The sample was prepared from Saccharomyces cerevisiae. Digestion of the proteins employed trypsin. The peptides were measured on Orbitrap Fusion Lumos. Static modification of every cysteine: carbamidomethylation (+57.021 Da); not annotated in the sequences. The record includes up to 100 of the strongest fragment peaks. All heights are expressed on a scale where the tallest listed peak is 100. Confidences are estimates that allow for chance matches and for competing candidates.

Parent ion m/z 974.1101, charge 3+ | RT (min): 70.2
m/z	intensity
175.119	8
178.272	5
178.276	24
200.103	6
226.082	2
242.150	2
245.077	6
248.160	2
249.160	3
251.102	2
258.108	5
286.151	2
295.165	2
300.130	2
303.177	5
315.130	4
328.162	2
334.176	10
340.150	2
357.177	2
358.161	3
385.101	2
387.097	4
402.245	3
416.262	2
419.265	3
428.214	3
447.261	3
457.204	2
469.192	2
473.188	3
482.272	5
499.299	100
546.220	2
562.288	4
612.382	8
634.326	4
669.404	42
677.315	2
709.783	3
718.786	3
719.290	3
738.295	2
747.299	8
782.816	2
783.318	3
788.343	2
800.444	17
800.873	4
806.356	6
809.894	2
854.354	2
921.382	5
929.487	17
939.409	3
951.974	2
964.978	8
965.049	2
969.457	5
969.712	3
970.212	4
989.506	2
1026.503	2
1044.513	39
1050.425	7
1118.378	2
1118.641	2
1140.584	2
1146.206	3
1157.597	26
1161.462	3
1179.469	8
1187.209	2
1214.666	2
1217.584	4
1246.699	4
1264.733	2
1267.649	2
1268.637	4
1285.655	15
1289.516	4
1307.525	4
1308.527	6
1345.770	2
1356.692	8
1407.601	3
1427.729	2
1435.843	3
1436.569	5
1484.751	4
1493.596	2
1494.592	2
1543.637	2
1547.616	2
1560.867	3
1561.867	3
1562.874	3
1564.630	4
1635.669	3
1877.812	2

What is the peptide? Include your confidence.
VAYIDDEDEEQEGAAQLDEMGLPVQR
Probability: 99%

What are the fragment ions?
175.119 (y1); 200.103 (internal AQ); 242.150 (internal QL); 245.077 (internal DE); 258.108 (internal EQ); 286.151 (y2-17); 303.177 (y2); 315.130 (internal QEG); 328.162 (internal GAAQ); 334.176 (b3); 340.150 (internal LDE-18); 357.177 (internal QLD); 358.161 (internal LDE); 402.245 (y3); 419.265 (a4); 428.214 (internal AQLD); 447.261 (b4); 473.188 (internal IDDE); 482.272 (y4-17); 499.299 (y4); 562.288 (b5); 612.382 (y5); 634.326 (y11-18(2+)); 669.404 (y6); 677.315 (b6); 788.343 (b7-18); 800.444 (y7); 806.356 (b7); 921.382 (b8); 929.487 (y8); 1026.503 (y9-18); 1044.513 (y9); 1050.425 (b9); 1157.597 (y10); 1161.462 (b10-18); 1179.469 (b10); 1267.649 (y11-18); 1268.637 (y11-17); 1285.655 (y11); 1289.516 (b11-18); 1307.525 (b11); 1308.527 (b11 isotope); 1356.692 (y12); 1427.729 (y13); 1436.569 (b12); 1484.751 (y14); 1493.596 (b13); 1494.592 (b13 isotope); 1564.630 (b14); 1635.669 (b15)

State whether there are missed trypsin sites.
The peptide contains none.

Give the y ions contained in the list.
y1, y2, y3, y4, y5, y6, y7, y8, y9, y10, y11, y12, y13 and y14.